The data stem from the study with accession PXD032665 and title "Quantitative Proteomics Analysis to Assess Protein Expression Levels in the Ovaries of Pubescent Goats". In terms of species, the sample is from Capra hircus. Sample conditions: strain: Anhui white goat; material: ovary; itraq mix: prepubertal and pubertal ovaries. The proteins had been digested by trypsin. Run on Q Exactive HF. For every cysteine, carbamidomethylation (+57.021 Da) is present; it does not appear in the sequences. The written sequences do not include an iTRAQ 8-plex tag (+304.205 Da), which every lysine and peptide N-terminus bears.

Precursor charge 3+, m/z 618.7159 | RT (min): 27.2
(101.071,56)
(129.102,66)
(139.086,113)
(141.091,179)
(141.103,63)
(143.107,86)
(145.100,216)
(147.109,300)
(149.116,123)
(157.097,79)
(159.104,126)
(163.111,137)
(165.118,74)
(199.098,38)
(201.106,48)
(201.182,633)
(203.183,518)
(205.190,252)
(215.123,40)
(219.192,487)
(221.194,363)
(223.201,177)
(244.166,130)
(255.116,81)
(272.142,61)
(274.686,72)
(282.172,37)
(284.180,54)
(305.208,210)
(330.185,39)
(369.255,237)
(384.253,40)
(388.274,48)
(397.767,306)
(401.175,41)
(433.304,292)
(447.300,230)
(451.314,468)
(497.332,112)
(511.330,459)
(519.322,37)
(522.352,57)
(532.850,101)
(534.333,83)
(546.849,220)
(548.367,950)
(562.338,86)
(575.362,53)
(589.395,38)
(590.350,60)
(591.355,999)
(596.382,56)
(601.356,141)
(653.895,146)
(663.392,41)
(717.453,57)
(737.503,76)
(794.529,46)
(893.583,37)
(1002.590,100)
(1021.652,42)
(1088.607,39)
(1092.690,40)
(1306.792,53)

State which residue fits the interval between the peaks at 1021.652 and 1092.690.
The observed gap, 71.038, agrees with the residue mass of alanine (A), 71.037.

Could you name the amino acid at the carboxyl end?
Lysine, K.

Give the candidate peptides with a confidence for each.
- KGVQAVDPK | highly likely

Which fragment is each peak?
m/z 101.07: imm. Q
m/z 274.69: y2^2
m/z 305.21: cleaved tag
m/z 369.26: b1^2
m/z 397.77: b2^2
m/z 433.30: y1-H2O
m/z 447.30: b3^2
m/z 451.31: y1
m/z 511.33: b4^2
m/z 546.85: b5^2
m/z 548.37: y2
m/z 596.38: b6^2
m/z 653.90: b7^2
m/z 663.39: y3
m/z 737.50: b1
m/z 794.53: b2
m/z 1021.65: b4
m/z 1092.69: b5
m/z 1306.79: b7

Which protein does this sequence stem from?
Serine hydroxymethyltransferase (SHMT2, A0A452DPN1), residues 292 to 300.

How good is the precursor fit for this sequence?
Expected m/z 618.7240; deviation -13.1 ppm.

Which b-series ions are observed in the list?
b1, b2, b3, b4, b5, b6 and b7.